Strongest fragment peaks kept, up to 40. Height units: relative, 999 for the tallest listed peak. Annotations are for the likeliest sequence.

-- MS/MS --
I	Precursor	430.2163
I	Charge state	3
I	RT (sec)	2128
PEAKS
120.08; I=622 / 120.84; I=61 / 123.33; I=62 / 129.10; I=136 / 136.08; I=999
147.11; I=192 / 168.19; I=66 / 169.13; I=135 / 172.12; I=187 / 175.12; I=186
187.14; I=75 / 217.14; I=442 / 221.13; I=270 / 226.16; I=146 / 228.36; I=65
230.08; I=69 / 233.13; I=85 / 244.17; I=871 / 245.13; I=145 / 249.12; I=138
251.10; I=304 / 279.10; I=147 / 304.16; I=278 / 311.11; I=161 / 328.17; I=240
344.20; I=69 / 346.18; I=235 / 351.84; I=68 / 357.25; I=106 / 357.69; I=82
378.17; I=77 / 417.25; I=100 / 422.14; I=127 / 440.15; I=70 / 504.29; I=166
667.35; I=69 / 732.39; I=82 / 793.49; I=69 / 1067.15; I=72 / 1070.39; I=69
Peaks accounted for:
| m/z | ion |
|---|---|
| 147.11 | y1 +K |
| 244.17 | y2 +P |
| 357.25 | y3 +I |
| 504.29 | y4 +M(+15.99) |
| 667.35 | y5 +Y |
| 245.13 | b2 +ML |
| 346.18 | b3 +T |
| 129.10 | y1-H2O |
| 226.16 | y2-H2O |
| 732.39 | y6-CH4SO |
| 328.17 | b3-H2O |
| 217.14 | a2 |
| 221.13 | internal-TF-CO |
| 249.12 | internal-TF |
| 311.11 | internal-YM(+15.99) |
| 378.17 | internal-TFE |
| 422.14 | internal-EYM(+15.99)-H2O |
| 440.15 | internal-EYM(+15.99) |
| 120.08 | imm(F) |
| 136.08 | imm(Y) |
Best hit: MLTFEYM(+15.99)IPK (prob. 0.99)
PTMs: oxidation on M7
Bonds covered: 7 of 9
Order taken from the database: M1-L2, F4-E5

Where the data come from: The proteins were cleaved with trypsin. The data come from Q Exactive.